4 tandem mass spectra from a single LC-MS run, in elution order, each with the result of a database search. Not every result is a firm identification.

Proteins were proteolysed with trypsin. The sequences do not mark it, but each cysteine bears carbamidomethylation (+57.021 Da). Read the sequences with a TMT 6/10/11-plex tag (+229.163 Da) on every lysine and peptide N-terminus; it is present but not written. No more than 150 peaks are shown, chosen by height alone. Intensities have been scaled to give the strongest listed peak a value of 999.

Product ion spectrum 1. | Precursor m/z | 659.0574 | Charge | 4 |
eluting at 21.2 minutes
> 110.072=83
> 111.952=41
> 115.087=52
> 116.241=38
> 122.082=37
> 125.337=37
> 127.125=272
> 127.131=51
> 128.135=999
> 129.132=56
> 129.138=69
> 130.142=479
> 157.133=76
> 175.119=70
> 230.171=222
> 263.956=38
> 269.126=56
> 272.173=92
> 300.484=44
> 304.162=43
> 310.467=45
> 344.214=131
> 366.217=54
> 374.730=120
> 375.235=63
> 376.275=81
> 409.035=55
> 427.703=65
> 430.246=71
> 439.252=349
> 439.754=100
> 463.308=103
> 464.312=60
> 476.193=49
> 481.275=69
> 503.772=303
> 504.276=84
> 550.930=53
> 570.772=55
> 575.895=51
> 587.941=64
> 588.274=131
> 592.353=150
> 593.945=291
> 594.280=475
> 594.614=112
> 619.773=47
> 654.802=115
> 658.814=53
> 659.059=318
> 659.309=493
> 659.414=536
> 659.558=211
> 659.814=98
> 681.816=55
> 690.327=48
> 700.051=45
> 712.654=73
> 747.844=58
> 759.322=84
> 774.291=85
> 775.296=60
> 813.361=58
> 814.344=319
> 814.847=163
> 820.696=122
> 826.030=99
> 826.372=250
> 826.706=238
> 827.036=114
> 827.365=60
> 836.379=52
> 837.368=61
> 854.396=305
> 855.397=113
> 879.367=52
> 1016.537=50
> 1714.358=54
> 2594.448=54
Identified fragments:
110.072,imm H
127.125,tag reporter
127.131,tag reporter
128.135,tag reporter
129.132,tag reporter
129.138,tag reporter
130.142,tag reporter
230.171,tag ion
304.162,b_4-H2O^2+
344.214,b_1
366.217,y_4-NH3^2+
374.730,y_4^2+
375.235,y_4^2+ 13C
376.275,y_1
427.703,b_6^2+
430.246,y_5-H2O^2+
439.252,y_5^2+
439.754,y_5^2+ 13C
463.308,y_2
464.312,y_2 13C
481.275,b_2
503.772,y_6^2+
504.276,y_6^2+ 13C
550.930,y_11^3+
592.353,y_3
593.945,y_12^3+
594.280,y_12^3+ 13C
594.614,y_12^3+ 13C2
654.802,precursor-NH3^4+
659.059,precursor^4+
659.309,precursor^4+ 13C
659.558,precursor^4+ 13C2
659.814,precursor^4+ 13C3
681.816,y_9-NH3^2+
690.327,y_9^2+
747.844,y_10^2+
814.344,b_12^2+
814.847,b_12^2+ 13C
836.379,b_6-H2O
837.368,b_6-NH3
854.396,b_6
855.397,b_6 13C
Best match: NHSGNDERDEEDEERESK - 0.99
Mods: only the fixed ones | Molecular formula: C98[13C]8H167N31[15N]2O45 | Theoretical neutral mass: 2632.2003 Da | Bond coverage: 12 of 17 | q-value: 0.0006 | Protein match: PHD finger protein 6 (PHF6, Q8IWS0)

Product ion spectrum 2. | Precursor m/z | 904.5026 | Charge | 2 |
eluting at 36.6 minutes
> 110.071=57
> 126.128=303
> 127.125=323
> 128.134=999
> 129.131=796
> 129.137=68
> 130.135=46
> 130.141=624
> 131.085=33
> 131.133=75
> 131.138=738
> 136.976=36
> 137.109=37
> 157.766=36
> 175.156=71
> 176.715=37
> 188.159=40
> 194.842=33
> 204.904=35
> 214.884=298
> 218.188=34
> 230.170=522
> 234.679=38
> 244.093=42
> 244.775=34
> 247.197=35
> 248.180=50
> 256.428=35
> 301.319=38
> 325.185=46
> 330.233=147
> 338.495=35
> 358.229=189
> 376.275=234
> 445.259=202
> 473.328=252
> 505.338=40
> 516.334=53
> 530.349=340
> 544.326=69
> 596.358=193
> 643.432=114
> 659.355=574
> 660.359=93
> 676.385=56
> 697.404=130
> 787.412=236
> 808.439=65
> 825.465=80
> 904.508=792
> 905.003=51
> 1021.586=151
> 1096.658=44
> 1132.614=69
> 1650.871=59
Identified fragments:
126.128,tag reporter
127.125,tag reporter
128.134,tag reporter
129.131,tag reporter
129.137,tag reporter
130.135,tag reporter
130.141,tag reporter
131.133,tag reporter
131.138,tag reporter
230.170,tag ion
244.093,DQ internal
325.185,QPV internal
330.233,a_1
358.229,b_1
376.275,y_1
445.259,b_2
516.334,a_3
544.326,b_3
596.358,y_3
659.355,b_4
660.359,b_4 13C
697.404,y_4
787.412,b_5
808.439,y_5-NH3
825.465,y_5
1021.586,y_7
1132.614,y_8-NH3
Best match: QSVDQPVQTGYK - 0.99
Mods: only the fixed ones | Molecular formula: C74[13C]8H132N18[15N]2O25 | Theoretical neutral mass: 1806.9882 Da | Bond coverage: 9 of 11 | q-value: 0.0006

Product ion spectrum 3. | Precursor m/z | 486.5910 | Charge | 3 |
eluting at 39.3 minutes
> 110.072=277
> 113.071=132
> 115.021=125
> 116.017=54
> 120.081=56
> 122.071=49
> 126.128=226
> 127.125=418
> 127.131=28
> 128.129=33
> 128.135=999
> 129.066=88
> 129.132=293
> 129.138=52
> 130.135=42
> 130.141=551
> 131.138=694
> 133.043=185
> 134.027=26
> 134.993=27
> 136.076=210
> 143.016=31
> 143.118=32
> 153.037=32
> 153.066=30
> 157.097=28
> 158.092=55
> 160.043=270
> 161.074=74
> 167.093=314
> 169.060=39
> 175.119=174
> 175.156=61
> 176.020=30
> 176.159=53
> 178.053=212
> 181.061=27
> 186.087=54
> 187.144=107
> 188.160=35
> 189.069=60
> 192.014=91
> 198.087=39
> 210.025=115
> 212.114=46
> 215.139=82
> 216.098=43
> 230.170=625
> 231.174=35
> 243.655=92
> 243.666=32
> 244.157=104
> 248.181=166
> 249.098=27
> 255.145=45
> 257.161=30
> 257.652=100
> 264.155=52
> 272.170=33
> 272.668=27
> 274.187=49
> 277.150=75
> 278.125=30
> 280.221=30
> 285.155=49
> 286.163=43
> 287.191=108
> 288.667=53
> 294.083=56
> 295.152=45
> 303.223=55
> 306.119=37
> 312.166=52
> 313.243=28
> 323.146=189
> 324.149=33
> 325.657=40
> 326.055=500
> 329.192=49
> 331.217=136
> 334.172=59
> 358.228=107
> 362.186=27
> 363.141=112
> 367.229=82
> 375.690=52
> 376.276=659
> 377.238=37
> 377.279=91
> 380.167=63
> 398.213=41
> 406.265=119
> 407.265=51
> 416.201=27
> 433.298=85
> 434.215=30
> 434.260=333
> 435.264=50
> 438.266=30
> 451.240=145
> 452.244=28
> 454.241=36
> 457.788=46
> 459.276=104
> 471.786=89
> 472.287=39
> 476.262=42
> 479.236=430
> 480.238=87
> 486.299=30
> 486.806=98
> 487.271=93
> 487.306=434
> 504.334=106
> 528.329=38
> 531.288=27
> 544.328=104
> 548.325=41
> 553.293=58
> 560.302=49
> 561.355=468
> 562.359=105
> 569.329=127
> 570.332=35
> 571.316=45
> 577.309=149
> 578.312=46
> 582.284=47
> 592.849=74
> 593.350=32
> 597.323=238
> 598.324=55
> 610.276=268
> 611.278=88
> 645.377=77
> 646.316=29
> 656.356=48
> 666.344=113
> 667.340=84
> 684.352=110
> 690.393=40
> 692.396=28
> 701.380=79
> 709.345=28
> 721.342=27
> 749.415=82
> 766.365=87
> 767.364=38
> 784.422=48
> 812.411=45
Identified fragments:
110.072,imm H
120.081,imm F
126.128,tag reporter
127.125,tag reporter
127.131,tag reporter
128.129,tag reporter
128.135,tag reporter
129.132,tag reporter
129.138,tag reporter
130.135,tag reporter
130.141,tag reporter
131.138,tag reporter
158.092,y_1-NH3
175.119,y_1
230.170,tag ion
231.174,tag ion 13C
255.145,y_2-NH3
272.170,y_2
277.150,b_3^2+
312.166,y_3-NH3
325.657,b_4-NH3^2+
329.192,y_3
334.172,b_4^2+
367.229,b_1
375.690,b_5-H2O^2+
438.266,b_2
476.262,y_4
553.293,b_3
577.309,y_5
578.312,y_5 13C
690.393,y_6
Best match: HADNTLTFGPR - 0.90
Mods: only the fixed ones | Molecular formula: C61[13C]4H101N18[15N]O19 | Theoretical neutral mass: 1456.7626 Da | Bond coverage: 10 of 10 | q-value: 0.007

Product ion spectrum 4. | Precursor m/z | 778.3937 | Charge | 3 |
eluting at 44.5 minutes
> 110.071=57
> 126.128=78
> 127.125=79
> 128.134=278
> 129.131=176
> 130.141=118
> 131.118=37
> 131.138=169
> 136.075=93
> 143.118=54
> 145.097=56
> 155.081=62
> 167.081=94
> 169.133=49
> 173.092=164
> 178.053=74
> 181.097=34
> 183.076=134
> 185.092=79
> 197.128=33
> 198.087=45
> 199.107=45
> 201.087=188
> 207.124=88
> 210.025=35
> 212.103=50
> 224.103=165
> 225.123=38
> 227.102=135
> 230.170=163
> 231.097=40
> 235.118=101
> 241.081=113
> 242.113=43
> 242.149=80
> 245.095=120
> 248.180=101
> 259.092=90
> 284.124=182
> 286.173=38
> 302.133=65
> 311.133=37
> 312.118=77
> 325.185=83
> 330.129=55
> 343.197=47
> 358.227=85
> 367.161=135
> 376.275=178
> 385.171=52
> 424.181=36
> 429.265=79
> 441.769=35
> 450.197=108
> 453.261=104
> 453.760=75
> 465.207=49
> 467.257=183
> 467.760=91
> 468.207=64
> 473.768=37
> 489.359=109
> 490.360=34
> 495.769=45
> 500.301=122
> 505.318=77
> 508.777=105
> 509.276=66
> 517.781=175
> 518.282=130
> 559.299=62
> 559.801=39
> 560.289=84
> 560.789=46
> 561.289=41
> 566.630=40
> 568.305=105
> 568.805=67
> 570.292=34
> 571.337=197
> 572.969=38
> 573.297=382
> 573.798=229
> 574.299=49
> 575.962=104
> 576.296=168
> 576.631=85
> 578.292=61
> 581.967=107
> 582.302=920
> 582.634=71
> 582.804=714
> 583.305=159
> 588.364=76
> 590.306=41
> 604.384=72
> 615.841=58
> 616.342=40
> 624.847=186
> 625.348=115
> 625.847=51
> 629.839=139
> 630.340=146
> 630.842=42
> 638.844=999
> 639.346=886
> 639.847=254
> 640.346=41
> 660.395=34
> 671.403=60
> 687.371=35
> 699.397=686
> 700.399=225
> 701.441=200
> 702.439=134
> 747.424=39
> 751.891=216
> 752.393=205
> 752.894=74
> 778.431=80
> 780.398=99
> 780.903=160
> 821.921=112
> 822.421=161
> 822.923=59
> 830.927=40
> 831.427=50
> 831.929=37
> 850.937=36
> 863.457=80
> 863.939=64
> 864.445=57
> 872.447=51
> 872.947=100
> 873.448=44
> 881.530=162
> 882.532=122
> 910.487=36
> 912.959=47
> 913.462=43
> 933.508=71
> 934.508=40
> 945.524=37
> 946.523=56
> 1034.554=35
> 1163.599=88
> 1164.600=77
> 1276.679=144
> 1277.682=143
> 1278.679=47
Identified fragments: nothing assigned
Best match: no confident match
Seems to contain ions of: VAM(ox)LSYSTGTSGAGSDVEK, charge 3, m/z 778.73; its peaks: y_1 376.275, y_2 505.318, y_3 604.384, b_4 660.395, b_5 747.424, b_6 910.487, y_7 934.508